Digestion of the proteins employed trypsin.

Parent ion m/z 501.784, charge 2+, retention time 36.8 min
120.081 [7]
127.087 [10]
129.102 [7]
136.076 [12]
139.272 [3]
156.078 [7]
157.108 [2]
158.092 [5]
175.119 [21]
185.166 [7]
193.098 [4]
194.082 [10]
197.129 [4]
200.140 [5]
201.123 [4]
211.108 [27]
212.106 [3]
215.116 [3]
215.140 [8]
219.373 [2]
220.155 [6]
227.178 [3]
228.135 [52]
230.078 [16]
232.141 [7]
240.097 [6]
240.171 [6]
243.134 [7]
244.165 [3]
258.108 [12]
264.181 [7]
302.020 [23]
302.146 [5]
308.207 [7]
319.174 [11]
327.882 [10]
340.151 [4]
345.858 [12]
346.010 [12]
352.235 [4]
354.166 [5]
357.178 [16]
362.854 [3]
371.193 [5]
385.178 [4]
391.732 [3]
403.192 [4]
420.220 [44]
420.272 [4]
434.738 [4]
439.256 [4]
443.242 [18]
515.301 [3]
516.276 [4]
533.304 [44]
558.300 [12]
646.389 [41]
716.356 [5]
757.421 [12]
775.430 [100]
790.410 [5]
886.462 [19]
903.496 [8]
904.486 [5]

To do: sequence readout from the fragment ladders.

The precursor ion (m/z 501.784, charge 2+) has a neutral mass of 1001.553 Da.

y series, C-terminal residue first, counted from water plus a proton (19.018):
y1 175.119: +156.101 = R
y2 232.141: +57.022 = G
y3 319.174: +87.033 = S
y4 420.220: +101.046 = T
y5 533.304: +113.084 = L/I
y6 646.389: +113.085 = L/I
y7 775.430: +129.041 = E
y8 903.496: +128.066 = Q
Between the last y ion and the whole peptide (MH+): 99.06 = V

b series, N-terminal residue first, counted from a proton (1.007):
b2 228.135: +227.128 = a gap that fits A + R, or L/I + N, or Q + V (order open)
b3 357.178: +129.043 = E

It matches VQELLTSGR, which is 1001.551 Da by calculation. Caveat: nothing in these steps tells L from I.

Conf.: 99%
Ion assignments: y1 at 175.119, y2 at 232.141, y3 at 319.174, y4 at 420.220, y5 at 533.304, y6 at 646.389, y7 at 775.430, y8 at 903.496, b2 at 228.135, b3 at 357.178, y1-18 at 157.108, y1-17 at 158.092, y2-17 at 215.116, y3-17 at 302.146, y4-17 at 403.192, y5-17 at 516.276, y7-18 at 757.421, y8-17 at 886.462, y8-18^2 at 443.242, b2-17 at 211.108, b3-17 at 340.151, a2 at 200.140, LT-18 internal at 197.129, LT internal at 215.140, QE-18 internal at 240.097, EL internal at 243.134, QE internal at 258.108, QEL internal at 371.193